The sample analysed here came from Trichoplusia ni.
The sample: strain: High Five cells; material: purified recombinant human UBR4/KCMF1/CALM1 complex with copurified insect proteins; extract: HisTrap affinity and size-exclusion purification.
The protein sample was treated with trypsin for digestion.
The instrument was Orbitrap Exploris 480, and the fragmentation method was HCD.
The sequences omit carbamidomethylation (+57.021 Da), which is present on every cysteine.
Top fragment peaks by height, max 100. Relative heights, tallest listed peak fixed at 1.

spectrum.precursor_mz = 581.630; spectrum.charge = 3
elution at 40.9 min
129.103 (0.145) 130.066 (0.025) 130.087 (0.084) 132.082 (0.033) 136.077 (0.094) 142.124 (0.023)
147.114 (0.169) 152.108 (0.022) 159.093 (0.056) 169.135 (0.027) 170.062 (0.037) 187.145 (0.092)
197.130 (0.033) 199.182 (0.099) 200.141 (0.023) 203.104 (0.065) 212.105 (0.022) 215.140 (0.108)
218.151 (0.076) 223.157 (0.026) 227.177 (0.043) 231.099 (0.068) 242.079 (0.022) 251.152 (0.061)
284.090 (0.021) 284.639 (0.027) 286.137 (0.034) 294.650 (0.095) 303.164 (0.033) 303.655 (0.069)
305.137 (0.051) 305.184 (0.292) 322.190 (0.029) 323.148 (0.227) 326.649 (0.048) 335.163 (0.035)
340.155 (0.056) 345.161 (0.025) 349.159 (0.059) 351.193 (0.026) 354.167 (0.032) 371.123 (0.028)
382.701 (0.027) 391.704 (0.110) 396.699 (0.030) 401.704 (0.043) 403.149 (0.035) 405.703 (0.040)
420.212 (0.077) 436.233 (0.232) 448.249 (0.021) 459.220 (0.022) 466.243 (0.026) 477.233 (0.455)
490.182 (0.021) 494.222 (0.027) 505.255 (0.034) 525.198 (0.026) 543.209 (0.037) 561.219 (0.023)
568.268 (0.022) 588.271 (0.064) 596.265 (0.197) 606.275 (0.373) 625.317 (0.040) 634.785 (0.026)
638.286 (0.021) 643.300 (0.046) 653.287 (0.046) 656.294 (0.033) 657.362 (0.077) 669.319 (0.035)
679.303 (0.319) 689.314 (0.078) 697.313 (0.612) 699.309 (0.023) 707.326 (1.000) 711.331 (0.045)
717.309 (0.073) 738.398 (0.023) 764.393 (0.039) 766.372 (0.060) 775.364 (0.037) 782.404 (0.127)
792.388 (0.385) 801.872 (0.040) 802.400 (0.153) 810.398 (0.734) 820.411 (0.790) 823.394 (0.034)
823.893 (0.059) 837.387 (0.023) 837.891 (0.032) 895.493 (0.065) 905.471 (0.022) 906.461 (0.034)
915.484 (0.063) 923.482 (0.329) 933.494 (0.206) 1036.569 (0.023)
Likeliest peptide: NAHLCTLILTEGDSAK
Probability correct: 0.99
Modified residues: only the fixed ones; Intensity explained: 82%; Backbone bonds with an ion: 13 of 15; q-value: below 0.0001; Neutral mass: 1741.868 Da
Marked peaks: 707.326 [y(7)], 820.411 [y(8)], 810.398 [b(7)], 697.313 [b(6)], 477.233 [y(5)], 792.388 [b(7)-H2O], 606.275 [y(6)], 923.482 [b(8)], 679.303 [b(6)-H2O], 305.184 [y(3)], 436.233 [b(4)], 323.148 [b(3)], 933.494 [y(9)], 596.265 [b(5)], 147.114 [y(1)], 802.400 [y(8)-H2O], 129.103 [y(1)-H2O], 782.404 [a(7)], 215.140 [int(TL)], 199.182 [int(LI-CO)], 187.145 [int(TL-CO)], 130.087 [y(1)-NH3], 689.314 [y(7)-H2O], 420.212 [y(4)], 218.151 [y(2)], 231.099 [int(TE)], 203.104 [int(TE-CO)], 895.493 [a(8)], 588.271 [y(6)-H2O], 915.484 [y(9)-H2O], 251.152 [int(HL)], 349.159 [b(6)^2], 340.155 [b(6)-H2O^2], 305.137 [b(3)-H2O], 401.704 [y(8)-H2O^2], 227.177 [int(LI)], 625.317 [b(11)-NH3^2], 405.703 [b(7)^2], 669.319 [a(6)], 403.149 [int(TEGD)], 906.461 [b(8)-NH3], 197.130 [int(TL-H2O)], 354.167 [y(7)^2], 396.699 [b(7)-H2O^2], 322.190 [int(AHL)], 223.157 [int(HL-CO)], 345.161 [y(7)-H2O^2], 1036.569 [b(9)], 200.141 [y(2)-H2O], 459.220 [y(5)-H2O], 568.268 [a(5)], 905.471 [b(8)-H2O]